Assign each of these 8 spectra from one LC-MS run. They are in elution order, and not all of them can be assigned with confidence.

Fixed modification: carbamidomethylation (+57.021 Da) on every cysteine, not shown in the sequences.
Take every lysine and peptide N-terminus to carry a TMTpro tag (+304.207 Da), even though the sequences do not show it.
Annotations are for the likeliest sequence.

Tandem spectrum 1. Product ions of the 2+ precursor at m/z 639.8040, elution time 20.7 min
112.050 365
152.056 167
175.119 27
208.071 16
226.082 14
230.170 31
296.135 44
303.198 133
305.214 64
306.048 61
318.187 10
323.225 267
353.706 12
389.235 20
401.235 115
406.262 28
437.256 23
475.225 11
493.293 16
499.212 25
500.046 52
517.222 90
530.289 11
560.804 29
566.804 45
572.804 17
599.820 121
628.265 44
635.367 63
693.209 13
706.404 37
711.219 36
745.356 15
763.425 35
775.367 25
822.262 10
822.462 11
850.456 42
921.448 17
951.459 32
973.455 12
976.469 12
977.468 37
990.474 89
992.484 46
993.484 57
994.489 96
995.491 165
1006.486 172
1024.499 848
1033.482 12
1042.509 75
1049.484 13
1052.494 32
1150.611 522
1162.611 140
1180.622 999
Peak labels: 175.119: y1, 305.214: whole tag, 406.262: b1, 475.225: y5-H3PO4, 493.293: b2, 635.367: b4, 706.404: b5, 763.425: b6, 775.367: y9-H3PO4, 822.462: a7, 850.456: b7
Peptide call: TSAAAGSS[+79.9663]SR (0.45); or TSAAAGSSS[+79.9663]R (0.40)
Localization is not certain.
Source protein: E3 ubiquitin-protein ligase HECTD1 (Hectd1, Q69ZR2)

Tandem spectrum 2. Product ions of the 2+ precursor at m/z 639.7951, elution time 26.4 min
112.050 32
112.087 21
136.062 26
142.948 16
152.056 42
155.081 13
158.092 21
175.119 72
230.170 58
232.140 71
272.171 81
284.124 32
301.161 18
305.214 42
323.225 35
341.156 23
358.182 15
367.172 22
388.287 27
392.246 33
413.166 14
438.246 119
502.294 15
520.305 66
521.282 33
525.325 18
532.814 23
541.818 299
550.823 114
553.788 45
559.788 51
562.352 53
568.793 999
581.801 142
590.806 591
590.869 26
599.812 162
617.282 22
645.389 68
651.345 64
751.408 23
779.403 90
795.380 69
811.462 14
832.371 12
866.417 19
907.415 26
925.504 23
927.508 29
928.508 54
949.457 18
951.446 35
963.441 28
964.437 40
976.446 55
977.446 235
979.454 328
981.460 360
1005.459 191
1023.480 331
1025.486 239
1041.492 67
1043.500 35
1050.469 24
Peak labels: 112.087: R-NH3 immonium, 158.092: y1-NH3, 175.119: y1, 232.140: y2, 301.161: y3-H3PO4, 305.214: whole tag, 392.246: b1, 502.294: b2-H2O, 520.305: b2, 590.806: precursor-H3PO4^2, 651.345: b3, 751.408: a4, 779.403: b4
Peptide call: SQMQTS[+79.9663]GR (0.90); or SQMQT[+79.9663]SGR (0.10)
Localization is not certain.
Modifications: phosphorylation on S6
Source protein: Ubiquitin carboxyl-terminal hydrolase 53 (Usp53, P15975)

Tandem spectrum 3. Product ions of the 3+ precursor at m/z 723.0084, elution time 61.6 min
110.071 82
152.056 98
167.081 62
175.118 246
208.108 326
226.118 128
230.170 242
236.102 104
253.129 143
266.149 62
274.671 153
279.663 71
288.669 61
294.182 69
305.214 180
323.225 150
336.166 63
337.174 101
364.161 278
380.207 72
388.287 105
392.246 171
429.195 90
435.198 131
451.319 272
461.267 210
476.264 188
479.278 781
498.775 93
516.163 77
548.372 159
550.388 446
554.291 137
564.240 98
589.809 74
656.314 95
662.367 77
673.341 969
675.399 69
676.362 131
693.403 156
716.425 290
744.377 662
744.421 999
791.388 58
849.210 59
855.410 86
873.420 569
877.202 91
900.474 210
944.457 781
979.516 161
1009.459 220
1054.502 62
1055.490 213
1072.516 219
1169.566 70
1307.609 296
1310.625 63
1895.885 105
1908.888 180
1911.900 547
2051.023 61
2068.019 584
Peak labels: 175.118: y1, 226.118: int PQ, 266.149: int PPA, 305.214: whole tag, 337.174: y6^2, 392.246: b1, 461.267: b2-H2O, 479.278: b2, 656.314: y6-NH3, 673.341: y6, 716.425: a5, 744.377: y7, 744.421: b5, 855.410: y8-H2O, 873.420: y8, 900.474: b7-H3PO4, 944.457: y9, 1054.502: y10-H2O, 1055.490: y10-NH3, 1072.516: y10, 1169.566: y11
Peptide call: SSPPASS[+79.9663]PQAEAPTGGWR (0.70); or SSPPAS[+79.9663]SPQAEAPTGGWR (0.25)
Localization is not certain.
Source protein: G protein-coupled receptor kinase (GRK6, O70296)

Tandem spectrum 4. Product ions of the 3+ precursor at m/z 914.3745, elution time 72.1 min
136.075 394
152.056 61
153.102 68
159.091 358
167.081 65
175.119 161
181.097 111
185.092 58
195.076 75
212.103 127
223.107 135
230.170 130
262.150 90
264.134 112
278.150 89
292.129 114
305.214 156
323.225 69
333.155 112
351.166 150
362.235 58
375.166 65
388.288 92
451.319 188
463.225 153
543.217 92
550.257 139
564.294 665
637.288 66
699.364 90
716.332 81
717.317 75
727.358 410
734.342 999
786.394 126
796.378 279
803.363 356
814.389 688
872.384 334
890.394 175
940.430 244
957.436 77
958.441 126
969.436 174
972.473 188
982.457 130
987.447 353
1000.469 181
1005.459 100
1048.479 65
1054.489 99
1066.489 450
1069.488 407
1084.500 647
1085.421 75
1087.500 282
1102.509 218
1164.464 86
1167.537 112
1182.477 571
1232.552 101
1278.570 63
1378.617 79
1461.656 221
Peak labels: 136.075: Y immonium, 159.091: W immonium, 167.081: int PS-H2O, 175.119: y1, 185.092: int PS, 262.150: y2, 264.134: int YQ-CO, 292.129: int YQ, 305.214: whole tag, 362.235: b1, 463.225: y4, 543.217: y10^2, 550.257: y5, 564.294: b3, 637.288: y6, 699.364: a4, 716.332: y7-H2O, 717.317: y7-NH3, 727.358: b4, 734.342: y7, 786.394: a5, 796.378: b5-H2O, 803.363: y8-H3PO4, 814.389: b5, 890.394: y9-H3PO4, 972.473: a6, 982.457: b6-H2O, 987.447: y10-H3PO4, 1000.469: b6, 1069.488: b7-H2O, 1084.500: y11-H3PO4, 1085.421: y10, 1087.500: b7, 1164.464: y11-H2O, 1182.477: y11, 1232.552: b8-H2O, 1378.617: b9, 1461.656: b10-H3PO4
Peptide call: GSDYSWSYQT[+79.9663]PPSS[+79.9663]PSSSNSR (0.95)
Modifications: phosphorylation on T10 and phosphorylation on S14
Source protein: Protein MTSS 2 (Mtss2, Q6P9S0)

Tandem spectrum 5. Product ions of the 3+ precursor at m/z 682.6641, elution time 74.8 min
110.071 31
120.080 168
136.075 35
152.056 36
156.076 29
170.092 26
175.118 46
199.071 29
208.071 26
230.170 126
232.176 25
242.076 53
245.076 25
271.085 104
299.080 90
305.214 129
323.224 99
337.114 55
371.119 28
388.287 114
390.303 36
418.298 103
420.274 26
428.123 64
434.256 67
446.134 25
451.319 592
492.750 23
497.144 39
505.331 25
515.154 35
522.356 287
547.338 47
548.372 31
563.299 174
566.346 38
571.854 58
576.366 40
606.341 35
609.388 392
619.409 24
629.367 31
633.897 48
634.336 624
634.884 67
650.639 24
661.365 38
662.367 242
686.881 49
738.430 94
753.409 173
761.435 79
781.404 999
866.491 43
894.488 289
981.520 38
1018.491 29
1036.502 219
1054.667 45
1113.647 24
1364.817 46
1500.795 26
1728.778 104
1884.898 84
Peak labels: 120.080: F immonium, 305.214: whole tag, 434.256: b1, 451.319: y1, 505.331: y2-NH3, 522.356: y2, 563.299: b2, 606.341: a3, 609.388: y3, 634.336: b3, 738.430: y4, 753.409: a4, 781.404: b4, 866.491: a5, 894.488: b5, 981.520: b6
Peptide call: EEAFISS[+79.9663]CESAK (0.95); or EEAFIS[+79.9663]SCESAK (0.05)
Localization is not certain.
Modifications: phosphorylation on S7
Source protein: Lysosomal-trafficking regulator (Lyst, P97412)

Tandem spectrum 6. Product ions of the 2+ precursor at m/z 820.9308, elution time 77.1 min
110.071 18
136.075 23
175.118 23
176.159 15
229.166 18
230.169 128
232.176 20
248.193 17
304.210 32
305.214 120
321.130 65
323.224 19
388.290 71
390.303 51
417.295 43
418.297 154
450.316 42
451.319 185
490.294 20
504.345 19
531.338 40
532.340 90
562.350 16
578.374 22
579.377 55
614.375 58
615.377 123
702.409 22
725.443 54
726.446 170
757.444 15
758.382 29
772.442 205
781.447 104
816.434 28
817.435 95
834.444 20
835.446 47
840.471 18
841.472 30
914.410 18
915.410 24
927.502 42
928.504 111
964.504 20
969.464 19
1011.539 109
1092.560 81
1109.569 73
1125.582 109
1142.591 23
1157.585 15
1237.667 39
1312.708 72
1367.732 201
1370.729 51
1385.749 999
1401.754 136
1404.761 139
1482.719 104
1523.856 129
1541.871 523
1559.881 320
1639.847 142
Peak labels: 305.214: whole tag, 390.303: a1, 418.297: b1, 451.319: y1, 504.345: a2, 532.340: b2, 562.350: y2-NH3, 579.377: y2, 615.377: b3-H3PO4, 702.409: b4-H3PO4, 726.446: y3, 817.435: b5-H3PO4, 841.472: y4, 915.410: b5, 928.504: y5, 964.504: b6-H3PO4, 1011.539: y6-H3PO4, 1092.560: b7-H3PO4, 1125.582: y7-H3PO4
Peptide call: LNT[+79.9663]SDFQK (0.98)
Modifications: phosphorylation on T3
Source protein: Proline-rich AKT1 substrate 1 (Akt1s1, Q9D1F4)

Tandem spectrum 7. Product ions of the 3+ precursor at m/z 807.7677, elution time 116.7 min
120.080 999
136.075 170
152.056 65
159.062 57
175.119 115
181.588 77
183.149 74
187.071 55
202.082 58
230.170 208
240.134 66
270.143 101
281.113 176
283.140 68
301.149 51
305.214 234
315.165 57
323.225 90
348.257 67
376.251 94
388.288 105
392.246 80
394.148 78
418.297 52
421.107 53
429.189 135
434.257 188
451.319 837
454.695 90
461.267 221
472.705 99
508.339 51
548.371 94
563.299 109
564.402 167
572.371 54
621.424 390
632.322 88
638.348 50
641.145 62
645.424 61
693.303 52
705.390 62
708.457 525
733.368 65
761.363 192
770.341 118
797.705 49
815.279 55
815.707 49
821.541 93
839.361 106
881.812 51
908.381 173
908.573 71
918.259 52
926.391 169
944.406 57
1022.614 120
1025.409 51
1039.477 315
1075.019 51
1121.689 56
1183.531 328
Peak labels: 202.082: int NS, 283.140: int VNS-H2O, 301.149: int VNS, 305.214: whole tag, 315.165: int NSL, 392.246: b1, 451.319: y1, 461.267: b2-H3PO4, 564.402: y2, 621.424: y3, 708.457: y4, 770.341: b4, 821.541: y5, 839.361: b5-H2O, 908.573: y6, 926.391: b6-H2O, 944.406: b6, 1022.614: y7, 1039.477: b7-H2O, 1121.689: y8, 1183.531: b9-H2O
Peptide call: SS[+79.9663]PNSSLGSVVNSLSGLK (0.98)
Modifications: phosphorylation on S2
Source protein: DENN domain-containing protein 4C (Dennd4c, A6H8H2)

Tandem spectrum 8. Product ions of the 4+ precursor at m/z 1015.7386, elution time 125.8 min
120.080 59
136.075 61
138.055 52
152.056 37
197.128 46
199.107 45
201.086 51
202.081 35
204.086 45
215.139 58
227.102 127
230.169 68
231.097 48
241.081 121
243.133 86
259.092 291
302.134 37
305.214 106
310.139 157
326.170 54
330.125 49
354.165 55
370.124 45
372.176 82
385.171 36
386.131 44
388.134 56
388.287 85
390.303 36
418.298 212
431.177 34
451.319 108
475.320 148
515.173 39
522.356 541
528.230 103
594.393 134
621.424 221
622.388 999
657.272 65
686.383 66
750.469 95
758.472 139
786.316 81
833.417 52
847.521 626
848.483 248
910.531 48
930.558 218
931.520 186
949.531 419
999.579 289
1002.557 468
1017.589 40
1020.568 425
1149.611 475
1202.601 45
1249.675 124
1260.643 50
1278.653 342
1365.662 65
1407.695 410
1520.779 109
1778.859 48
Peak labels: 120.080: F immonium, 136.075: Y immonium, 199.107: int PE-CO, 201.086: int AE, 202.081: int NS, 215.139: int EL-CO, 227.102: int PE, 231.097: int ET, 241.081: int EE-H2O, 243.133: int EL, 259.092: int EE, 302.134: int ETA, 305.214: whole tag, 326.170: int PEV, 354.165: int EEL-H2O, 370.124: int EEE-H2O, 372.176: int EEL, 388.134: int EEE, 390.303: a1, 418.298: b1, 431.177: int ETAE, 475.320: b2, 522.356: y2, 528.230: int PETAE, 594.393: a3, 621.424: y3, 622.388: b3, 657.272: int PETAEE, 750.469: y4, 758.472: int PEVK, 847.521: y5, 848.483: b5, 930.558: y6-H3PO4, 931.520: b6-H2O, 949.531: b6, 1002.557: b7-H2O, 1017.589: y7-H3PO4, 1020.568: b7, 1149.611: b8, 1202.601: y8, 1260.643: b9-H2O, 1278.653: b9, 1365.662: y9, 1407.695: b10, 1520.779: b11, 1778.859: b13
Peptide call: IGFPETAEEELEEIASENSDSIYSST[+79.9663]PEVKA (0.95)
Modifications: phosphorylation on T26
Source protein: Serine-threonine kinase receptor-associated protein (Strap, Q9Z1Z2)

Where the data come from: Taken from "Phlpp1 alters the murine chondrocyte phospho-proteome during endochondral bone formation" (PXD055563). The sample derives from Mus musculus. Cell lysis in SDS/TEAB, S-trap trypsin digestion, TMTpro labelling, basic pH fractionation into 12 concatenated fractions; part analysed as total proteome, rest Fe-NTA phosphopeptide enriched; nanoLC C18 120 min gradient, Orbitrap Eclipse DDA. Proteolytic enzyme: trypsin.